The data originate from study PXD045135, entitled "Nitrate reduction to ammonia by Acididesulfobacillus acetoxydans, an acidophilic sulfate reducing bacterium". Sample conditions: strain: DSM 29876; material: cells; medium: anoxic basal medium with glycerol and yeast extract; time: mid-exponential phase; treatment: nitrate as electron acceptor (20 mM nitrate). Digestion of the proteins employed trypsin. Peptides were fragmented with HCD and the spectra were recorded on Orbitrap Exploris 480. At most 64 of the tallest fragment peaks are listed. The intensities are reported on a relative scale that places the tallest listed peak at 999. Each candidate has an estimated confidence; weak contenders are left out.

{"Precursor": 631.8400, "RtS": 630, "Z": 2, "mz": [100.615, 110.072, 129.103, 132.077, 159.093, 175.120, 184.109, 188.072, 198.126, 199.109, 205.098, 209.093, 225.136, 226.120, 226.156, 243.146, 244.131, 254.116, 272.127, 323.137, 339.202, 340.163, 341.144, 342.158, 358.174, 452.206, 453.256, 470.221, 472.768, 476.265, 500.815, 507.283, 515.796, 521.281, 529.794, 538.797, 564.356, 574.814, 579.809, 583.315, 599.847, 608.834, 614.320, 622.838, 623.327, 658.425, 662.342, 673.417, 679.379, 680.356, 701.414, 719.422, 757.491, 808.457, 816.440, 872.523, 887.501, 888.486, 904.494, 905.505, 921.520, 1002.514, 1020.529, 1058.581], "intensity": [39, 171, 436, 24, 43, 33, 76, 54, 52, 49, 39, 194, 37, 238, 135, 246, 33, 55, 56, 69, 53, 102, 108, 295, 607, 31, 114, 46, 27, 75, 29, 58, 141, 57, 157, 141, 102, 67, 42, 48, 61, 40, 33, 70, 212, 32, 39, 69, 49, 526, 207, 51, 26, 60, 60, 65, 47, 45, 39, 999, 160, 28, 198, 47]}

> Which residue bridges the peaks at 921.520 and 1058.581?
The peaks are 137.061 apart, matching histidine (H) with residue mass 137.059.

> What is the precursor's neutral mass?
By the relation M = (m/z − 1.00728) × 2, M is 1261.665 Da.

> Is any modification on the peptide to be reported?
No modifications to list.

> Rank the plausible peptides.
NKDPKPLQHW (prob. 99%)

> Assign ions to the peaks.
{"205.098": "y_1", "342.158": "y_2", "470.221": "y_3", "680.356": "y_5", "808.457": "y_6", "905.505": "y_7", "453.256": "y_7++", "1020.529": "y_8", "574.814": "y_9++", "243.146": "b_2", "358.174": "b_3", "921.520": "b_8", "1058.581": "b_9", "529.794": "b_9++", "452.206": "y_3-H2O", "888.486": "y_7-NH3", "1002.514": "y_8-H2O", "225.136": "b_2-H2O", "226.120": "b_2-NH3", "340.163": "b_3-H2O", "341.144": "b_3-NH3", "904.494": "b_8-NH3", "521.281": "b_9-NH3++", "622.838": "p-H2O++", "623.327": "p-NH3++", "226.156": "int. PK", "244.131": "int. KD", "339.202": "int. PLQ", "476.265": "int. PLQH", "564.356": "int. PKPLQ", "701.414": "int. PKPLQH", "110.072": "Imm-H", "159.093": "Imm-W"}

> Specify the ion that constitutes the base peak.
m/z 905.505 is assigned as y_7, that is, the last 7 residues (PKPLQHW), charge 1+.

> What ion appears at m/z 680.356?
The peak at m/z 680.356 comes from y_5, that is, the last 5 residues (PLQHW), charge 1+.

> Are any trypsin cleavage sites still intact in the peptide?
The count is 1, after K2.